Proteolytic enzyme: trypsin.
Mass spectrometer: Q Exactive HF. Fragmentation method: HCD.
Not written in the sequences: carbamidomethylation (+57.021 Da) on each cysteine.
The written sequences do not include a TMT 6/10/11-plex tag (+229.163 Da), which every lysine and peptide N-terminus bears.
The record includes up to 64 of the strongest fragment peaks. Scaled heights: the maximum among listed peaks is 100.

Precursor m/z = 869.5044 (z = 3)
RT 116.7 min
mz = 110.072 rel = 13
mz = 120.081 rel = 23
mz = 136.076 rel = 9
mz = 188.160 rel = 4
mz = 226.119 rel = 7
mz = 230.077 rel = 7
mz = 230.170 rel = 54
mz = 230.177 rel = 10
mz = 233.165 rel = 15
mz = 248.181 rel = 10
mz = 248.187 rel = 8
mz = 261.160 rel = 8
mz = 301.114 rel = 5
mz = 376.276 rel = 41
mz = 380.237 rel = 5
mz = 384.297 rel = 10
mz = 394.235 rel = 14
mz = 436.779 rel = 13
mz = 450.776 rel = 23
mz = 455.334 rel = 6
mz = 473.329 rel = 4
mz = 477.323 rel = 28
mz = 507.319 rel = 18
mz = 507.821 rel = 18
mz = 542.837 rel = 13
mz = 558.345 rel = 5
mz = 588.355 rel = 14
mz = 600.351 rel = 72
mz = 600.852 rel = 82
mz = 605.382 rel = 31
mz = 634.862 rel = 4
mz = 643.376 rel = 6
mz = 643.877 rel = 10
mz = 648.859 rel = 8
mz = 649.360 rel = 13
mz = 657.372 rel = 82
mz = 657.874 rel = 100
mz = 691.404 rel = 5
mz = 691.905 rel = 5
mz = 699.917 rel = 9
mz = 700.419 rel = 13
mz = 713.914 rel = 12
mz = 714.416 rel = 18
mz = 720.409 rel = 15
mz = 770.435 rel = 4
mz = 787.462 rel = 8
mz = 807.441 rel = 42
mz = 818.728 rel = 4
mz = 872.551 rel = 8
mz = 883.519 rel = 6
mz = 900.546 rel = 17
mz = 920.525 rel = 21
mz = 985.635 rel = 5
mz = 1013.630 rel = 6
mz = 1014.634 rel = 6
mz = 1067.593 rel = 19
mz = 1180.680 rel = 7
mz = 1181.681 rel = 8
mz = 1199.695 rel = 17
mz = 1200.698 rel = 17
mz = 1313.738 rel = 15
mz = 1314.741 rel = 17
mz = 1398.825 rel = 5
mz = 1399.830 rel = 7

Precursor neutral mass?
In daltons, 2605.491, from (m/z − 1.00728) × 3.

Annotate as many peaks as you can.
mz,ion
120.081,imm F
230.077,int. DN
230.170,intact tag
233.165,int. IF-CO
261.160,int. IF
301.114,int. ADN
376.276,y1+
394.235,b5++
450.776,b6++
477.323,y2+
507.319,b7++
507.821,b7++ isotope
542.837,b8++
588.355,y3-NH3+
600.351,b9++
600.852,b9++ isotope
605.382,y3+
648.859,b10-NH3++
649.360,b10-NH3++ isotope
657.372,b10++
657.874,b10++ isotope
713.914,b11++
714.416,b11++ isotope
720.409,y4+
770.435,b5-NH3+
787.462,b5+
807.441,y5+
872.551,a6+
883.519,b6-NH3+
900.546,b6+
920.525,y6+
985.635,a7+
1013.630,b7+
1014.634,b7+ isotope
1067.593,y7+
1180.680,y8+
1181.681,b9-H2O+
1199.695,b9+
1200.698,b9+ isotope
1313.738,b10+
1314.741,b10+ isotope

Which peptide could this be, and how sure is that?
RQATTIIADNIIFLSDQTK
Reliability: 99%

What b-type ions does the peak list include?
b5, b6, b7, b8, b9, b10 and b11.

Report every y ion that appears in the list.
y1, y2, y3, y4, y5, y6, y7 and y8.

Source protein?
Single-stranded DNA-binding protein, mitochondrial (SSBP1, Q04837), residues 127 to 145.

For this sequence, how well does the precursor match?
theoretical_mz=869.5021; error=+2.6 ppm.